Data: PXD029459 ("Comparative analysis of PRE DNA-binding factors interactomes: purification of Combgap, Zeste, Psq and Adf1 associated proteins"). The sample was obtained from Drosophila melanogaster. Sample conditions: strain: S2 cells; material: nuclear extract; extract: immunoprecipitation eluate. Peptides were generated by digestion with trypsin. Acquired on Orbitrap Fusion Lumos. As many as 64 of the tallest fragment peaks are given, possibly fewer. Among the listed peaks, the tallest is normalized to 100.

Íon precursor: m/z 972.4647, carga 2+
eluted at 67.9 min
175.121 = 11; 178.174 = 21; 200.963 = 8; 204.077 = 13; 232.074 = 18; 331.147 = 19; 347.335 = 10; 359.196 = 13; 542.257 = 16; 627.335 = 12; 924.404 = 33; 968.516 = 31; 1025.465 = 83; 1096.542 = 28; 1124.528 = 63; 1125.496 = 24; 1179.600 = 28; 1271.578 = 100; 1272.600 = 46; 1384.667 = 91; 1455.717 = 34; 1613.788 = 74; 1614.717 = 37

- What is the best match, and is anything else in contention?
  C[+57.0215]AVGTALFVTFEDAAESR [0.99]

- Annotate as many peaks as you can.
  175.121 (y1); 204.077 (a2); 232.074 (b2); 331.147 (b3); 924.404 (y8); 1025.465 (y9); 1124.528 (y10); 1271.578 (y11); 1384.667 (y12); 1455.717 (y13); 1613.788 (y15)

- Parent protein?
  V-type proton ATPase subunit S1 (VhaAC45, Q7JR49), residues 126 to 143.

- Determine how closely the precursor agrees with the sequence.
  Theory gives m/z 972.4620; the error is then +2.8 ppm.

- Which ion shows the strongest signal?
  For m/z 1271.578, the assignment is y11: the last 11 residues (FVTFEDAAESR), charge 1+.